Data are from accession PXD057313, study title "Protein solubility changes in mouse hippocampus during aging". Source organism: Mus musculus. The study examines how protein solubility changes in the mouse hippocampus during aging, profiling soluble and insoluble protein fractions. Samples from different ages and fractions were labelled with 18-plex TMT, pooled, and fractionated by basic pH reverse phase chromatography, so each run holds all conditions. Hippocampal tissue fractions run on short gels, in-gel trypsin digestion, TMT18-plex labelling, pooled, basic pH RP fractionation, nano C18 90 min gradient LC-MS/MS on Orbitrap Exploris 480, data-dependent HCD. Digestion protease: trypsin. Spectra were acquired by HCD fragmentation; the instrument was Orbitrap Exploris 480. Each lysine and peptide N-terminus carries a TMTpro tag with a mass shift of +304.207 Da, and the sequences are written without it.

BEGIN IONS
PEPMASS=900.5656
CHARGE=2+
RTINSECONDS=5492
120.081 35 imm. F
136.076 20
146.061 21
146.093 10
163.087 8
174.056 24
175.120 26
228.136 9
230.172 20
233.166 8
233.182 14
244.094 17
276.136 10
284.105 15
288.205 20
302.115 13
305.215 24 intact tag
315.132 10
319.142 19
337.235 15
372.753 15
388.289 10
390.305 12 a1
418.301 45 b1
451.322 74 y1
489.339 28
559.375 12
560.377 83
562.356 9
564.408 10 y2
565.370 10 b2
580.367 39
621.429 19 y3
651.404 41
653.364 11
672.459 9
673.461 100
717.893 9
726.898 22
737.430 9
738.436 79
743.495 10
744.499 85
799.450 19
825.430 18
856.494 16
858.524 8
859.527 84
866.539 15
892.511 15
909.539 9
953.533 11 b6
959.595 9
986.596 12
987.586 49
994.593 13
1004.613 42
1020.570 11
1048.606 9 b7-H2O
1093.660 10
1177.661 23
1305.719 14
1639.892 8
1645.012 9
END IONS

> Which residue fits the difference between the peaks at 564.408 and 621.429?
Delta = 57.021; match: glycine (G) (residue mass 57.021).

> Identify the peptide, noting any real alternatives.
1. LFTAESLIGLK | 99%

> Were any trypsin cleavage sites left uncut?
No missed sites.

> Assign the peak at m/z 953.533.
The signal at m/z 953.533 is annotated b6: the first 6 residues (LFTAES), charge 1+.

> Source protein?
Coatomer subunit delta (Arcn1, Q5XJY5), residues 337 to 347.

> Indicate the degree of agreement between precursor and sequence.
Error in ppm: +6.3 (calculated m/z 900.5600).